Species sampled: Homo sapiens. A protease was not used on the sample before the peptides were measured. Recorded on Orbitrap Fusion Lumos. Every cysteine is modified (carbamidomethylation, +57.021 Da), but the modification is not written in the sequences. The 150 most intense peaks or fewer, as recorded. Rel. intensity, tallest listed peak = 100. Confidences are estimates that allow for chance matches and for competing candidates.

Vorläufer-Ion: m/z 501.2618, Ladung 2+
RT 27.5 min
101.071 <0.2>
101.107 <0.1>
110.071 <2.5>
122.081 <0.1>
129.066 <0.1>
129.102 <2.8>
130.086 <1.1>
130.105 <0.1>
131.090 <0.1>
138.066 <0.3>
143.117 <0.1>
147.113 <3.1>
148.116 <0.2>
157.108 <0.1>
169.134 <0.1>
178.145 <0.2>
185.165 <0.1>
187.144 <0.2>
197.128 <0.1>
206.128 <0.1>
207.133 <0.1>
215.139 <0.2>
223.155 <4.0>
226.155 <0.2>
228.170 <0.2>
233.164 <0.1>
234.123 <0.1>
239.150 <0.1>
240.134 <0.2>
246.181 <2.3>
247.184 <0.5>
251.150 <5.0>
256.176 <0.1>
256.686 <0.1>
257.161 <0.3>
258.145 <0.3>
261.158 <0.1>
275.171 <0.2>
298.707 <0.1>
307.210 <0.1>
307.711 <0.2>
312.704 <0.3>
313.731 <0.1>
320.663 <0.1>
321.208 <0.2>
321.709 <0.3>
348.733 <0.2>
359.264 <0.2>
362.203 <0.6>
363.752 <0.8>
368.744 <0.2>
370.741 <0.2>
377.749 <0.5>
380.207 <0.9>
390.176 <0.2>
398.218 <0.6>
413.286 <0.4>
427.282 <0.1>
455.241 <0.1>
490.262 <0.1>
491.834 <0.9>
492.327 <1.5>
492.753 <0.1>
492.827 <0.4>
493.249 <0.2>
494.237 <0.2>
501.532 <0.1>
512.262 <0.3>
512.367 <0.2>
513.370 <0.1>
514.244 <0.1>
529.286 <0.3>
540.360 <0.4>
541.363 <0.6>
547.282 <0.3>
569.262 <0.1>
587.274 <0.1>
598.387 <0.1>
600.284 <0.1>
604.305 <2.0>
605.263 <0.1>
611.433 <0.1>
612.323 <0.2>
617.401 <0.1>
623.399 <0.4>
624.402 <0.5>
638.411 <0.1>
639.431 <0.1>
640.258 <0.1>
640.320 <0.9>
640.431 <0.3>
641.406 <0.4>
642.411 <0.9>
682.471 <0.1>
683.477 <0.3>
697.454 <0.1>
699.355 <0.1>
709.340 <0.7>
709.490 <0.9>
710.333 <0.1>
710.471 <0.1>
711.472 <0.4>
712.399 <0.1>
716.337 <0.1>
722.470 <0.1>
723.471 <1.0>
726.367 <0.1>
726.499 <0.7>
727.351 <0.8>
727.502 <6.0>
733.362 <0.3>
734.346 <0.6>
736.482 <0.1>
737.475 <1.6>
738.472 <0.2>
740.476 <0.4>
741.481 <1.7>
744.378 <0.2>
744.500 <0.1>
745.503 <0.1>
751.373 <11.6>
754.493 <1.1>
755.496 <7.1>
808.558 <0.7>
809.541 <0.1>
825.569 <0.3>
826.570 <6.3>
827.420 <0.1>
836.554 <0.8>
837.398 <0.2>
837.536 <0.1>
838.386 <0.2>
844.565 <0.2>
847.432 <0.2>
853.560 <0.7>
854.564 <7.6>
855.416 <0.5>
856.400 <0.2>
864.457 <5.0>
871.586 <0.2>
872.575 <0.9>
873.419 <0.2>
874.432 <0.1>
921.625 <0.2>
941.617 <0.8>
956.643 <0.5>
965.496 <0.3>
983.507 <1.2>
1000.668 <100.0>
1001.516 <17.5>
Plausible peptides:
- HLFGGQSQK [0.99]
Modified residues: none | Elemental formula: C44H68N14O13 | Theoretical neutral mass: 1000.5090 Da | Precursor error: +0.0 ppm | Matched intensity: 28% | Bond coverage: 8 of 8 | Protein: KICSTOR subunit 2 (KICS2, Q96MD2) | Organism: Homo sapiens | Neutral mass: 1000.509 Da
Matched peaks: 1001.52 precursor; 751.37 y7; 864.46 y8; 251.15 b2; 223.16 a2; 147.11 y1; 129.10 y1-H2O; 110.07 imm(H); 604.31 y6; 130.09 y1-NH3; 380.21 b3-H2O; 640.32 b6; 727.35 b7; 709.34 b7-H2O; 734.35 y7-NH3; 362.20 y3; 398.22 b3; 855.42 b8; 733.36 y7-H2O; 547.28 y5; 258.15 y2-NH3; 512.26 b5; 257.16 y2-H2O; 275.17 y2; 847.43 y8-NH3; 837.40 b8-H2O; 148.12 y1 isotope; 838.39 b8-NH3; 101.07 imm(Q); 612.32 a6; 587.27 y6-NH3; 320.66 b6++; 455.24 b4; 490.26 y4; 699.36 a7; 130.11 y1-H2O isotope; 492.75 precursor-NH3++; 827.42 a8; 131.09 y1-NH3 isotope; 101.11 imm(K)